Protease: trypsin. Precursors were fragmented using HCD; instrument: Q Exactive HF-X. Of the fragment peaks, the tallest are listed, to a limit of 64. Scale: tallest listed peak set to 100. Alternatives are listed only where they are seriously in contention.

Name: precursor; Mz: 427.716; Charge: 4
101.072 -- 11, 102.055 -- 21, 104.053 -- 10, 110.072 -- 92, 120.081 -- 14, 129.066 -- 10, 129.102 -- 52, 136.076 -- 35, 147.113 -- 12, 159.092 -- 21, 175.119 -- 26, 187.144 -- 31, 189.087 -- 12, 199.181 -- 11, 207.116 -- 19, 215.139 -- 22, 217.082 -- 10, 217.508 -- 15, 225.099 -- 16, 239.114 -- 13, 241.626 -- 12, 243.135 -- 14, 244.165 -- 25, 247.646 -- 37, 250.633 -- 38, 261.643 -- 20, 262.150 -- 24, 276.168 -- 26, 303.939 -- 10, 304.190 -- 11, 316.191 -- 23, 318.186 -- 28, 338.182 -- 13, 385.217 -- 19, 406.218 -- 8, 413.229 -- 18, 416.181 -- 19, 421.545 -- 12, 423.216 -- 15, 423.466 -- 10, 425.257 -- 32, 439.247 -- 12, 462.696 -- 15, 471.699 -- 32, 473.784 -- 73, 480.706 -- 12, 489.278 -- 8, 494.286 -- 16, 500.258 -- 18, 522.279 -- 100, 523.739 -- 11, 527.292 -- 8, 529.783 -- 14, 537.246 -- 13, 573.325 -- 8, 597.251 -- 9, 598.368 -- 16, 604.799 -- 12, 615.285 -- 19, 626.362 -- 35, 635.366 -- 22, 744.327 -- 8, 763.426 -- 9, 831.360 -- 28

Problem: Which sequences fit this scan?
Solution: LRDHLLESEDSHTR (confidence 99%)

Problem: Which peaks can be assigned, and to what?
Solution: [(175.12, "y1"), (276.17, "y2"), (413.23, "y3"), (207.12, "y3^2"), (500.26, "y4"), (250.63, "y4^2"), (615.29, "y5"), (744.33, "y6"), (831.36, "y7"), (416.18, "y7^2"), (480.71, "y8^2"), (537.25, "y9^2"), (385.22, "b3"), (522.28, "b4"), (261.64, "b4^2"), (635.37, "b5"), (318.19, "b5^2"), (439.25, "b7^2"), (604.80, "b10^2"), (241.63, "y4-18^2"), (471.70, "y8-18^2"), (494.29, "a4"), (423.22, "precursor-18^4"), (189.09, "int ES-28"), (215.14, "int LE-28"), (217.08, "int ES"), (225.10, "int SH"), (239.11, "int HT"), (243.14, "int LE"), (102.06, "imm(E)"), (110.07, "imm(H)"), (423.47, "precursor-18^4 iso1")]

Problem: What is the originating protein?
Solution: Thyroid hormone receptor interactor 11 (Trip11, B2RY51), residues 1581 to 1594.

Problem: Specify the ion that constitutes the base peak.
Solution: m/z 522.279 is b4: the first 4 residues (LRDH), charge 1+.

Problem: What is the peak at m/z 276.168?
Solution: What appears at m/z 276.168 is y2, namely the last 2 residues (TR), charge 1+.

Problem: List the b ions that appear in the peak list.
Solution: b3, b4, b5, b7 and b10.